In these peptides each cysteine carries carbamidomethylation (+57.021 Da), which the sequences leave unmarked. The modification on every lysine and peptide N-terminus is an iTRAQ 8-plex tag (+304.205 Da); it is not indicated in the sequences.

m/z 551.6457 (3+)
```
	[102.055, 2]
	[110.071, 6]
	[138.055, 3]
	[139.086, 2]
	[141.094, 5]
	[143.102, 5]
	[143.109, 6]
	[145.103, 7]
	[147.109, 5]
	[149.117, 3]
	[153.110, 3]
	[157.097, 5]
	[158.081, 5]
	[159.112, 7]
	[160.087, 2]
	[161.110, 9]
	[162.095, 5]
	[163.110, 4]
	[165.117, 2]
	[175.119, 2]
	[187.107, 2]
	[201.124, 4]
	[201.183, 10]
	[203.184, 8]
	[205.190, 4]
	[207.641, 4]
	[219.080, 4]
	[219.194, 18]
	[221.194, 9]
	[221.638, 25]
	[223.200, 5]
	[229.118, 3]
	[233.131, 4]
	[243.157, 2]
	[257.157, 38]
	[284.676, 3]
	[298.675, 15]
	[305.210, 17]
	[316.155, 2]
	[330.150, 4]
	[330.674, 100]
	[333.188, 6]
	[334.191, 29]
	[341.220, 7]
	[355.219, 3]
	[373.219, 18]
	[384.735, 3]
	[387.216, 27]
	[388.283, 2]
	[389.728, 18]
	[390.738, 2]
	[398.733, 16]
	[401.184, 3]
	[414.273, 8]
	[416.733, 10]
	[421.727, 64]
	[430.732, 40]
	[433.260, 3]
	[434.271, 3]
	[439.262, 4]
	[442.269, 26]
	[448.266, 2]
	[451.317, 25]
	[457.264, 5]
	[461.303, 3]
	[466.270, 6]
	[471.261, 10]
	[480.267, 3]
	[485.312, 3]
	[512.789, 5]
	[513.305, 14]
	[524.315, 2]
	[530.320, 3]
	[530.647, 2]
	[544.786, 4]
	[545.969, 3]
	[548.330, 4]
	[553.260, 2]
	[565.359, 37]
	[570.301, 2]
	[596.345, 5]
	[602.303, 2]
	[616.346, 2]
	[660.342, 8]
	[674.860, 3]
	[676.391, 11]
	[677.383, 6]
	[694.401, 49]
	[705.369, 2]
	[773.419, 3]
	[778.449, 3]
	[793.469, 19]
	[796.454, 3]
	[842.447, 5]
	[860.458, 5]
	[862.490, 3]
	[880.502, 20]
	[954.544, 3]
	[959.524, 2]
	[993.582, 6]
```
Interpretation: HAM(+15.99)LSVENK, probability 99%
Chemical formula: C57[13C]14H121N19[15N]2O21S
Calculated monoisotopic mass: 1651.9177 Da
Matched intensity: 65%
Cleavages seen: 8 of 8
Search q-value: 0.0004
Taxon: Phaeodactylum tricornutum
Order not shown by the fragments: none
Explained peaks: 102.055 -> immonium E | 110.071 -> immonium H | 159.112 -> int(SV-28) | 187.107 -> int(SV) | 201.124 -> int(LS) | 219.080 -> int(AM(+15.99)) | 221.638 -> b1^2 | 229.118 -> int(VE) | 257.157 -> b2^2 | 305.210 -> intact tag | 330.674 -> b3^2 | 387.216 -> b4^2 | 414.273 -> a1 | 421.727 -> b5-18^2 | 430.732 -> b5^2 | 442.269 -> b1 | 451.317 -> y1 | 471.261 -> b6-18^2 | 480.267 -> b6^2 | 485.312 -> a2 | 513.305 -> b2 | 544.786 -> b7^2 | 545.969 -> parent-17^3 | 548.330 -> y2-17 | 565.359 -> y2 | 596.345 -> b3-64 | 660.342 -> b3 | 676.391 -> y3-18 | 694.401 -> y3 | 773.419 -> b4 | 793.469 -> y4 | 796.454 -> b5-64 | 842.447 -> b5-18 | 860.458 -> b5 | 862.490 -> y5-18 | 880.502 -> y5 | 959.524 -> b6 | 993.582 -> y6

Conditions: Taxonomy: Phaeodactylum tricornutum. Sample details: material: cells. Protease for the digest: trypsin. The spectra were recorded on LTQ Orbitrap Velos.